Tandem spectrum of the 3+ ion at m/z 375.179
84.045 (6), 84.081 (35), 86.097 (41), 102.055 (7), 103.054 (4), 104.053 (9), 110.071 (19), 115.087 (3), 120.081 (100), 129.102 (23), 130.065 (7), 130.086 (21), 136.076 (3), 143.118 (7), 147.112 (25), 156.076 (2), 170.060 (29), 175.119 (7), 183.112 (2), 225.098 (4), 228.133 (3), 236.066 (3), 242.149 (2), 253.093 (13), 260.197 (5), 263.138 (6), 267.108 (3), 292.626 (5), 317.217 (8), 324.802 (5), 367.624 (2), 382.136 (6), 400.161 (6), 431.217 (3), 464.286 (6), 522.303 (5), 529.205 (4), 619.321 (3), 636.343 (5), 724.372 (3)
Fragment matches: immonium F at 120.08, immonium L/I at 86.10, immonium K-NH3 at 84.08, y1 at 147.11, y1-H2O at 129.10, y1-NH3 at 130.09, immonium H at 110.07, int(DH) at 253.09, immonium M at 104.05, y3 at 317.22, immonium E at 102.06, immonium E-H2O at 84.05, y4 at 464.29, b3 at 400.16, int(DHE) at 382.14, y2 at 260.20, b4 at 529.21, int(DH-CO) at 225.10, y7++ at 431.22, y6 at 724.37, int(HE) at 267.11
Match: FDHEMFGLK
How sure: almost certain
Formula: C52H74N12O14S; Calculated monoisotopic mass: 1122.5168 Da; Matched intensity: 77%; Bonds covered: 7 of 8; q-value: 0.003; Protein: Flavin-containing monooxygenase 5 (Fmo5, P97872); Location: 265-273; Protein's organism: Mus musculus; Precursor neutral mass: 1122.515 Da; Order not shown by the fragments: F1-D2

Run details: Sample from Mus musculus. Method study using machine learning to classify true peptide chromatographic peaks versus noise in LC-MS/MS data. Tryptic digests of a single mouse liver were analysed unlabelled for algorithm training and evaluation, and as a 1:1 mixture of light and heavy dimethyl-labelled peptides for a quantitative test. Sample details: strain: C57BL/6; material: liver; health: healthy adult male; extract: tryptic and Lys-C peptides. Proteolysis was carried out with trypsin. The measurements were made on Q Exactive.